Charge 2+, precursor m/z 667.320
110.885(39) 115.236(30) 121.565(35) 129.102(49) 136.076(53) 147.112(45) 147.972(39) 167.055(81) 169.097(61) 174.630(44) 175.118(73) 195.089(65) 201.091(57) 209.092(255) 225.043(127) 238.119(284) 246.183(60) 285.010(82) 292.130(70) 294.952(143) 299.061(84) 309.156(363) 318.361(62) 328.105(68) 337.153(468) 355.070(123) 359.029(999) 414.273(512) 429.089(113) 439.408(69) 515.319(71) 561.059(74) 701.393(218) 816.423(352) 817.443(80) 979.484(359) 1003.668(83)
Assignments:
- 414.27: y4
- 337.15: b4-H2O
- 979.48: y8
- 816.42: y7
- 209.09: b2-H2O
- 701.39: y6
- 515.32: y5
- 292.13: GAY internal
- 169.10: PA internal
- 246.18: y2
- 136.08: imm. Y
- 129.10: y1-H2O
- 147.11: y1
Top hit: EPGAYDWTPAVK
Confidence: highly likely, 90%
PTMs: none
Formula: C62H88N14O19
Matched intensity: 44%
Cleavages seen: 7 of 11
Source protein: Indolethylamine N-methyltransferase (INMT, O95050)
Protein's organism: Homo sapiens

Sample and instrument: Taxon: Homo sapiens. Proteolysis was carried out with trypsin. MS2 fragmentation method: HCD.